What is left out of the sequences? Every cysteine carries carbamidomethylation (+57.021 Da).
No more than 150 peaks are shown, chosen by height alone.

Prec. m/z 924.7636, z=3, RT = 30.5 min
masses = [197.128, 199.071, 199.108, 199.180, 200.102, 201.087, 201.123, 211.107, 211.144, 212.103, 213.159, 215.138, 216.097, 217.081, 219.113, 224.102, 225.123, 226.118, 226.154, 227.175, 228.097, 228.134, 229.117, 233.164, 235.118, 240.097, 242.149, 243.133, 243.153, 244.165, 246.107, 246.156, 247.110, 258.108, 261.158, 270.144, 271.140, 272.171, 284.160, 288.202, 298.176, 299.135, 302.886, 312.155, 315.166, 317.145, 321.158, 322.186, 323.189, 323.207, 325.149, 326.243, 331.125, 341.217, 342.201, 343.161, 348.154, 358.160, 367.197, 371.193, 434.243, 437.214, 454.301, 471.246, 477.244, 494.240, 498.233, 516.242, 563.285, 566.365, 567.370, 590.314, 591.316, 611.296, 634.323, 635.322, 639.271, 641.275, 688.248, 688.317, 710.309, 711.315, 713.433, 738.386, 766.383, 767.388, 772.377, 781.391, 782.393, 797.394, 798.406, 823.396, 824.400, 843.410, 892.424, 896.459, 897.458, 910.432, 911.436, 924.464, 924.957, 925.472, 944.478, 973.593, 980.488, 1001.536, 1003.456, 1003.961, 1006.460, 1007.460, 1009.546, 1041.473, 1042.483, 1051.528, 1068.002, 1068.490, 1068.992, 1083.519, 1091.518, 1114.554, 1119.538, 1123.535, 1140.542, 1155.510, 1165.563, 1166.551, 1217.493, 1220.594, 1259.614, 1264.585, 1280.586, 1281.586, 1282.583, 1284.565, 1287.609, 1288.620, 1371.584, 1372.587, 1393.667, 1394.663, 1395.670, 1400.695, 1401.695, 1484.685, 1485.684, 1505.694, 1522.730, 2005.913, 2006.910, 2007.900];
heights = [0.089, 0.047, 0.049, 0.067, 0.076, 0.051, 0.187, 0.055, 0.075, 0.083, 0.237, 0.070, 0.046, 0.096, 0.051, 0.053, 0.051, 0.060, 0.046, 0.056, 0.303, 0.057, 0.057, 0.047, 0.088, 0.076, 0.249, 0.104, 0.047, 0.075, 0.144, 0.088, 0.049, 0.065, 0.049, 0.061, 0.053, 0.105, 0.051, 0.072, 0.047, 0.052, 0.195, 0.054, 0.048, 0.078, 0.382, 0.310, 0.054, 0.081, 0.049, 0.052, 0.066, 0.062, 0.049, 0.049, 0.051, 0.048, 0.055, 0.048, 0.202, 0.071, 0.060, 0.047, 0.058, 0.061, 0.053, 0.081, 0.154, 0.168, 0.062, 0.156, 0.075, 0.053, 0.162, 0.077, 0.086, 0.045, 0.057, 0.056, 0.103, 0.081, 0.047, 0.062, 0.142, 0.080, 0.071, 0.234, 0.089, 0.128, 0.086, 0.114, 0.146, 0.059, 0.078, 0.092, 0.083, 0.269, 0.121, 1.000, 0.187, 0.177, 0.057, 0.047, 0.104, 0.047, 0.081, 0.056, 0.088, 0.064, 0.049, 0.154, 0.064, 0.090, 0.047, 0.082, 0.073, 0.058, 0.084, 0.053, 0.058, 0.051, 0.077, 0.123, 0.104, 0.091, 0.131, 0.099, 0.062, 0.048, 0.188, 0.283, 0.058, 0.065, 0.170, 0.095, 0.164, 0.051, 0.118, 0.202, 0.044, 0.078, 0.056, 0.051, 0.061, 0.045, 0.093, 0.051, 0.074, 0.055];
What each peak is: no ion series assigned
Proposed sequence: unknown
Precursor neutral mass: 2771.269 Da

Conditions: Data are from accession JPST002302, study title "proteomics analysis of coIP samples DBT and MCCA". Taxonomy: Mus musculus. The sample: genotype: wild type; treatment: anti-MCCA antibody pull-down. Proteins were digested with trypsin. Acquisition: HCD on Q Exactive.